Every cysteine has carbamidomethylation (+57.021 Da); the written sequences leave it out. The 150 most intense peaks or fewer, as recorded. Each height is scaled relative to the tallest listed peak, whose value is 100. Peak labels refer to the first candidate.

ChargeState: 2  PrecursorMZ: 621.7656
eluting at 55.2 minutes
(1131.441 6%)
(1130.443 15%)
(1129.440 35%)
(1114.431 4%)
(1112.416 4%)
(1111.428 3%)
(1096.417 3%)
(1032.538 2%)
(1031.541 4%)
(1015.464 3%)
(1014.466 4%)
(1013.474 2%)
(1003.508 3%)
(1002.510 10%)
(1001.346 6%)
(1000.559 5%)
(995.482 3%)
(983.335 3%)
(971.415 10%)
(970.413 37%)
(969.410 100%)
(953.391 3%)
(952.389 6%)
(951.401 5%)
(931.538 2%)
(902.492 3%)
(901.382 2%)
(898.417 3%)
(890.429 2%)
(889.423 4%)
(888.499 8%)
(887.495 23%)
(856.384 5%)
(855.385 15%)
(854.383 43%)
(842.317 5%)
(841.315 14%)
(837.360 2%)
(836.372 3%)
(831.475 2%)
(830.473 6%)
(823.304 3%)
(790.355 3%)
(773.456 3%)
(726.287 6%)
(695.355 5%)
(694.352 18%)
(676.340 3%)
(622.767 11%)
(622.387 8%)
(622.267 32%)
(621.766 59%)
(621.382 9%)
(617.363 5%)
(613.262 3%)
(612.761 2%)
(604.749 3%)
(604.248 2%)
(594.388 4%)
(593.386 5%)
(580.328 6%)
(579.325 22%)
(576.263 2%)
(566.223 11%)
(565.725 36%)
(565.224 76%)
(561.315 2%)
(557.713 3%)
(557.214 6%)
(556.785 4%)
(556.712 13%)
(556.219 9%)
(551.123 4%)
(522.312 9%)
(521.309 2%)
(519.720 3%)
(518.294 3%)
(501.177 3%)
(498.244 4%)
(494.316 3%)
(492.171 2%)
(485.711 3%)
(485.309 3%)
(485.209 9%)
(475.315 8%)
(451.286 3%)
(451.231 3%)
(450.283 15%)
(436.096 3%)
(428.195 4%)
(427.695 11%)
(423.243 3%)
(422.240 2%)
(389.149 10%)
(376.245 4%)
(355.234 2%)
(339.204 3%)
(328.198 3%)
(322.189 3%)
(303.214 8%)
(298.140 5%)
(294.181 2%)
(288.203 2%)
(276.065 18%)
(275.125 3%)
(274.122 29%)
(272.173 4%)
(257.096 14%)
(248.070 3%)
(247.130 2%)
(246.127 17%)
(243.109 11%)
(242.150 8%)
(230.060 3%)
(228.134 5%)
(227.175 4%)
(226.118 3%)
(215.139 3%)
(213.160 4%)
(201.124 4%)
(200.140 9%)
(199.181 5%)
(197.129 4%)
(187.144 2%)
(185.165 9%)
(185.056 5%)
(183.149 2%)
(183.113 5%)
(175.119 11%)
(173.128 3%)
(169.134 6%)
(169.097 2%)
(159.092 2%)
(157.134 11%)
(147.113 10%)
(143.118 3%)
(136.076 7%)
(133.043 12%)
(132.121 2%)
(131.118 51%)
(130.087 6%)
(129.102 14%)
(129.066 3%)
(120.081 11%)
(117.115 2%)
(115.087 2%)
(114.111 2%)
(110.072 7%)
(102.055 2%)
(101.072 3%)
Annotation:
147.113	y1 +K
303.214	y2 +R
450.283	y3 +F
579.325	y4 +E
694.352	y5 +D
854.383	y6 +C
427.695	y6^2
969.410	y7 +D
485.209	y7^2
1129.440	y8 +C
565.224	y8^2
274.122	b2 +LC
389.149	b3 +D
1096.417	b8
129.102	y1-18
130.087	y1-17
561.315	y4-18
676.340	y5-18
836.372	y6-18
837.360	y6-17
951.401	y7-18
952.389	y7-17
1111.428	y8-18
1112.416	y8-17
556.219	y8-18^2
556.712	y8-17^2
246.127	a2
612.761	precursor-18^2
621.766	precursor^2
248.070	int(CD-28)
276.065	int(CD)
436.096	int(CDC)
551.123	int(CDCD)
102.055	Imm-E
120.081	Imm-F
133.043	Imm-C(cam)
247.130	a2+i
275.125	b2+i
428.195	y6^2+i
451.286	y3+i
485.711	y7^2+i
557.214	y8-17^2+i
557.713	y8-17^2+2i
565.725	y8^2+i
566.223	y8^2+2i
580.328	y4+i
613.262	precursor-18^2+i
622.267	precursor^2+i
622.767	precursor^2+2i
695.355	y5+i
855.385	y6+i
856.384	y6+2i
953.391	y7-17+i
970.413	y7+i
971.415	y7+2i
1130.443	y8+i
1131.441	y8+2i
Leading candidate: LCDCDEFRK
Certainty: very strong, 99%
Molecular formula: C50H79N15O18S2; Monoisotopic mass: 1241.5169 Da; Precursor mass error: -0.2 ppm; Share of listed intensity explained: 63%; Cleavages seen: 8 of 8; Precursor neutral mass: 1241.517 Da

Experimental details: The sample comes from Homo sapiens. Recorded for this sample: material: kidney tissue; method: LC-MS/MS, Q Exactive HF. Fragmentation type: HCD.